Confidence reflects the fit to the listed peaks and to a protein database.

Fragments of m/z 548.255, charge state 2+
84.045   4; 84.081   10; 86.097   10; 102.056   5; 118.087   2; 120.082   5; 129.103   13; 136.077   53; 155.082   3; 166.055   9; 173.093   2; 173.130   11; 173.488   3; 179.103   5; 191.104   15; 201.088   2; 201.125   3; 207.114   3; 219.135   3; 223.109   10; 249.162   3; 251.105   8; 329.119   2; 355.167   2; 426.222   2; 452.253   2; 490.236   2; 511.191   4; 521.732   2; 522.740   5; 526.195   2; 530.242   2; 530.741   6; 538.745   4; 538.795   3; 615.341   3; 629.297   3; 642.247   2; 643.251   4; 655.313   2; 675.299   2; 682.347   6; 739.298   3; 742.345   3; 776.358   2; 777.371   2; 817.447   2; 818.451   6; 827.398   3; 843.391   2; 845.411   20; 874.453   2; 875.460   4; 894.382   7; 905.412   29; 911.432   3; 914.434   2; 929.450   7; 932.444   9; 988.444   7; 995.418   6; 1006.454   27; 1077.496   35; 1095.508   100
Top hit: YSYKSFETA, 99%
Modifications: none; From protein: Ski oncogene (SKI, P12755); Protein positions: 406-414; Protein's organism: Homo sapiens; Observed mass: 1094.495 Da; Residues whose order the peaks leave open: K4-S5, F6-E7
Annotation: p 1095.508; imm. Y 136.077; b7 905.412; b8 1006.454; y7 845.411; y2 191.104; imm. K-NH3 84.081; a2 223.109; y8 932.444; b2 251.105; b8-H2O 988.444; y6 682.347; imm. F 120.082; imm. E 102.056; imm. E-H2O 84.045; y7-H2O 827.398; b5 629.297; y2-H2O 173.093; y8-H2O 914.434

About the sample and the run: The sample comes from Homo sapiens. Sample conditions: run type: fraction series; strain: SK-N-MC expressing HLA-A*02:01; material: cells; health: Ewing sarcoma; treatment: untreated; extract: HLA class I peptides (bb7.2 immunoprecipitation); fraction: 6. Was there a digestion step? No, the peptides were measured without protease treatment. Mass spectrometer used: Orbitrap Fusion.